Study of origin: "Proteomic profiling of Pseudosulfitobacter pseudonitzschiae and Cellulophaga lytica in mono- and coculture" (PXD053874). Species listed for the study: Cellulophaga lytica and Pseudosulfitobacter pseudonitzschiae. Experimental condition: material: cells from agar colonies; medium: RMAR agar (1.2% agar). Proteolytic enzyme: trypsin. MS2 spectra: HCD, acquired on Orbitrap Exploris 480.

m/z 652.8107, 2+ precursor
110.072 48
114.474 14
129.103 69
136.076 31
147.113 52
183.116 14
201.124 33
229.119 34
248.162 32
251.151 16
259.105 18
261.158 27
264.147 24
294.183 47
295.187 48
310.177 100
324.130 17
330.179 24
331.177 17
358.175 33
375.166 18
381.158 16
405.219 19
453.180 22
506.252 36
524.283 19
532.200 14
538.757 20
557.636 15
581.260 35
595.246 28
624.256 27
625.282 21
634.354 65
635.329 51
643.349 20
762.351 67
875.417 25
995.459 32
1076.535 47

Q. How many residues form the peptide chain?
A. Peptide length = 11 residues.

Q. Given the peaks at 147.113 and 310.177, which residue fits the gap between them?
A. A residue mass of 163.063, that of tyrosine (Y), matches the observed gap of 163.064.

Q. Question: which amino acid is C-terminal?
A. Lysine (K)

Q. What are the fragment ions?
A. y1 at 147.113, y2 at 310.177, y5 at 625.282, y6 at 762.351, y7 at 875.417, y9++ at 538.757, b2 at 229.119, b9 at 995.459, y1-H2O at 129.103, a2 at 201.124, Imm-H at 110.072, Imm-Y at 136.076

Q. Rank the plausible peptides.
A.
1. VENSIHAEDYK - 0.99

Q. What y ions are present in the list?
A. y1, y2, y5, y6, y7 and y9.

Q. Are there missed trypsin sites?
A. Zero.

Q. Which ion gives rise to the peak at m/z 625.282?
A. The m/z 625.282 peak is y5, meaning the last 5 residues (AEDYK), charge 1+.

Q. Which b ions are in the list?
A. b2 and b9.